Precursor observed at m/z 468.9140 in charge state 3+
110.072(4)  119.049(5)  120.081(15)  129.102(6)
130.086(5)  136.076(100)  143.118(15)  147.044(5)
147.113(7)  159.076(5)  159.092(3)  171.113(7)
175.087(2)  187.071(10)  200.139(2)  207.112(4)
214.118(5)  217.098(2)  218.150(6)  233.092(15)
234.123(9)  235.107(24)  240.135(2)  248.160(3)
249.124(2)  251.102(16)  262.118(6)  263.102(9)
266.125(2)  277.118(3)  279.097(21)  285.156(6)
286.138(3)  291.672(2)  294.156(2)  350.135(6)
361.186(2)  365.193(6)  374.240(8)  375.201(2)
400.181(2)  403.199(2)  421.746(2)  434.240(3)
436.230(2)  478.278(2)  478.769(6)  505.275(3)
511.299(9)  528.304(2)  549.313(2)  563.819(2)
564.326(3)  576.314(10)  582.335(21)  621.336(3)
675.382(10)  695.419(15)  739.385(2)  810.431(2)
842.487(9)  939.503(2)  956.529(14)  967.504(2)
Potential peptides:
  YDAVNFIAHGVAK, 0.99
Modifications: none
Chemical formula: C65H97N17O18
Calculated mass: 1403.7197 Da
Precursor error: +0.3 ppm
Bonds covered: 11 of 12
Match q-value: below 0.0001
Protein's organism: Paracoccus denitrificans
Interpreted peaks:
136.08: imm. Y
582.34: y6+
279.10: b2+
251.10: a2+
143.12: int(AV-CO)
120.08: imm. F
695.42: y7+
956.53: y9+
187.07: int(DA)
234.12: int(NF-CO)
842.49: y8+
511.30: y5+
374.24: y4+
147.11: y1+
171.11: int(AV)
129.10: y1-H2O+
350.14: b3+
262.12: int(NF)
285.16: int(AVN)
478.77: y9++
218.15: y2+
365.19: int(AHGV)
214.12: int(VN)
159.08: int(DA-CO)
130.09: y1-NH3+
110.07: imm. H
286.14: int(DAV)
621.34: y12++
421.75: y8++
563.82: y11++
528.30: y10++
361.19: int(VNF)
200.14: y2-H2O+
266.13: int(AHG)
939.50: y9-NH3+
400.18: int(DAVN)
291.67: y6++
294.16: int(HGV)
375.20: int(NFI)

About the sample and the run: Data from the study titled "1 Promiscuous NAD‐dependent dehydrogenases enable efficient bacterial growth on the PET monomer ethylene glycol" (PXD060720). Derived from Paracoccus denitrificans SD1. Sample details: material: cells. Peptides were produced with trypsin as the protease. Tandem mass spectra were obtained on Orbitrap Exploris 480 by means of HCD fragmentation.